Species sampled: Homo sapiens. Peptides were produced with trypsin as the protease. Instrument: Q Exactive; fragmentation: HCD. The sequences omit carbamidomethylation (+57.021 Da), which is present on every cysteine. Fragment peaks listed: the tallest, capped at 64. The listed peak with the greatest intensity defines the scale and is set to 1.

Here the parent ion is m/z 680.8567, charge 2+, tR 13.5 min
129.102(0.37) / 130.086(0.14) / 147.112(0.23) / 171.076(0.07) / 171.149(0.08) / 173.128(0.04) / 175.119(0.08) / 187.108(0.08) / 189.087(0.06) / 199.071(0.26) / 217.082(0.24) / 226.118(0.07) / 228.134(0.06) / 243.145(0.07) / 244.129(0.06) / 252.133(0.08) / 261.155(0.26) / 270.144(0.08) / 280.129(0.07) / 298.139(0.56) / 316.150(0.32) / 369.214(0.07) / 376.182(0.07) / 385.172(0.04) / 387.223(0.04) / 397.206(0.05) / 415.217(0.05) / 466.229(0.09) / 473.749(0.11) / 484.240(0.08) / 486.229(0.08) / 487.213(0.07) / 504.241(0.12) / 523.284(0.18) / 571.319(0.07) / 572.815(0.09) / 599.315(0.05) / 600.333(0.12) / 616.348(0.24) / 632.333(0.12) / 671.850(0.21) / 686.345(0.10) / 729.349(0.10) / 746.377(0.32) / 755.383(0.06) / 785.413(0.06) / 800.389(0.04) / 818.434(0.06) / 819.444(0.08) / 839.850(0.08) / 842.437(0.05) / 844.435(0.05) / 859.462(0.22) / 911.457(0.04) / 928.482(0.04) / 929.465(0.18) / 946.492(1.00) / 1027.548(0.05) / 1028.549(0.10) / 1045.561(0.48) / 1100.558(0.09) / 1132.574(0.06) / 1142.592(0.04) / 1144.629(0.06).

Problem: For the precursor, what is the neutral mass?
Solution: A neutral mass of 1359.699 Da follows from (m/z − 1.00728) × 2.

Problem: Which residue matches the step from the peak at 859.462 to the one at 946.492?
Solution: Gap 87.030: serine (S), residue mass 87.032.

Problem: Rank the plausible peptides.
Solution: ESVVSINKQDNK (prob. 99%)

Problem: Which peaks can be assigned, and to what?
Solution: y8 = 946.49, b3-H2O = 298.14, y9 = 1045.56, y1-H2O = 129.10, b3 = 316.15, y6 = 746.38, y2 = 261.16, b2-H2O = 199.07, b2 = 217.08, y1 = 147.11, y7 = 859.46, p-H2O++ = 671.85, y9++ = 523.28, y8-NH3 = 929.47, y1-NH3 = 130.09, y5 = 632.33, y4 = 504.24, y8++ = 473.75, y6-NH3 = 729.35, y10++ = 572.82, b10 = 1100.56, y4-H2O = 486.23, internal SV = 187.11, b5-H2O = 484.24, y2-H2O = 243.15, y3 = 376.18, y4-NH3 = 487.21, a2 = 189.09, internal IN = 228.13, y10 = 1144.63, y2-NH3 = 244.13, b4 = 415.22, y7-NH3 = 842.44, y9-H2O = 1027.55, b4-H2O = 397.21, y8-H2O = 928.48, a4 = 387.22

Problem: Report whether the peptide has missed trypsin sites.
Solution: missed=1; after K8.